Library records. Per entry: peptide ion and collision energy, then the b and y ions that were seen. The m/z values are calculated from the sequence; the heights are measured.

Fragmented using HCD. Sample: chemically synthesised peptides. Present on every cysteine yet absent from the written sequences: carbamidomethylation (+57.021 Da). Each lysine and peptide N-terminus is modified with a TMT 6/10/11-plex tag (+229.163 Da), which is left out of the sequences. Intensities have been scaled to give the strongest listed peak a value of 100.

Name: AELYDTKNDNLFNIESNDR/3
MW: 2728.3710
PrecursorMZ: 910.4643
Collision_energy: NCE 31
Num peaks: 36
175.119 33 y1
290.146 2 y2
301.207 8 b1
404.189 2 y3
430.250 15 b2
491.221 20 y4
543.334 9 b3
620.263 9 y5
640.369 11 b7++
697.390 9 b8++
706.397 11 b4
733.348 5 y6
754.904 80 b9++
811.925 24 b10++
821.424 59 b5
847.390 12 y7
868.467 28 b11++
904.460 59 y13++
922.472 4 b6
942.001 25 b12++
954.984 100 y14++
994.459 14 y8
999.023 36 b13++
1012.498 8 y15++
1055.565 15 b14++
1094.029 11 y16++
1107.543 7 y9
1120.086 19 b15++
1150.571 13 y17++
1163.602 4 b16++
1215.093 14 y18++
1220.623 2 b17++
1221.586 47 y10
1278.137 46 b18++
1336.613 6 y11
1450.656 8 y12

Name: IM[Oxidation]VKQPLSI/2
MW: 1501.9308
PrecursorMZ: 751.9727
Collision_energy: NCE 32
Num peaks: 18
219.134 5 y2
332.218 3 y3
343.254 58 b1
429.271 21 y4
473.812 13 b4++
490.290 9 b2
537.841 81 b5++
557.329 5 y5
586.367 17 b6++
589.358 6 b3
642.909 100 b7++
686.425 42 b8++
914.587 14 y6
946.616 5 b4
1013.656 8 y7
1074.675 11 b5
1160.691 11 y8
1284.811 10 b7

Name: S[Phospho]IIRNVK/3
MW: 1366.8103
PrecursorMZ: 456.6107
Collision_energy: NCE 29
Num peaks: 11
373.248 100 y4++
376.276 76 y1
390.223 94 b4++
397.169 34 b1
429.790 46 y5++
447.244 28 b5++
475.344 27 y2
486.332 71 y6++
496.778 19 b6++
589.387 72 y3
623.337 32 b3

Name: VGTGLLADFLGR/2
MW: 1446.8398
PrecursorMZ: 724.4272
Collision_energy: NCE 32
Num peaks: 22
175.119 17 y1
232.140 4 y2
329.239 35 b1
345.224 3 y3
386.260 11 b2
487.308 10 b3
492.293 100 y4
544.329 6 b4
607.320 4 y5
657.413 17 b5
678.357 5 y6
770.497 10 b6
791.441 5 y7
841.534 6 b7
904.525 2 y8
956.561 51 b8
961.547 6 y9
1062.594 4 y10
1103.630 8 b9
1119.616 24 y11
1216.714 4 b10
1273.735 5 b11

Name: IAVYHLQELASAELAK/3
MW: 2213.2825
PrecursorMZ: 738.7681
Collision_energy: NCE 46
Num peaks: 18
343.254 21 b1
376.276 34 y1
407.245 40 b5++
414.291 40 b2
447.313 20 y2
463.787 9 b6++
513.360 80 b3
527.816 11 b7++
560.397 11 y3
592.337 7 b8++
676.423 100 b4
689.440 6 y4
760.477 4 y5
813.482 13 b5
847.509 6 y6
918.546 5 y7
926.566 3 b6
1031.630 2 y8

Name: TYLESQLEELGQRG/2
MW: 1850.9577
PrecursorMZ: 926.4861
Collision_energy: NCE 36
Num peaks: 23
232.140 10 y2
331.218 100 b1
360.199 11 y3
417.220 31 y4
494.281 86 b2
530.305 77 y5
607.365 61 b3
659.347 57 y6
736.408 85 b4
788.390 14 y7
823.440 35 b5
888.970 15 b13++
901.474 26 y8
951.498 74 b6
1029.532 12 y9
1064.583 30 b7
1116.564 78 y10
1193.625 40 b8
1245.607 51 y11
1322.668 30 b9
1358.691 42 y12
1435.752 8 b10
1521.754 39 y13

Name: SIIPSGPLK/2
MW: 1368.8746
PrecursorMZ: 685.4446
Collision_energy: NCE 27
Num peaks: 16
317.202 10 b1
376.276 10 y1
414.263 3 y6++
430.286 31 b2
470.805 3 y7++
543.370 100 b3
586.413 5 y3
640.423 1 b4
643.434 6 y4
727.455 3 b5
730.466 4 y5
784.477 4 b6
827.519 81 y6
940.603 9 y7
994.613 3 b8
1053.687 3 y8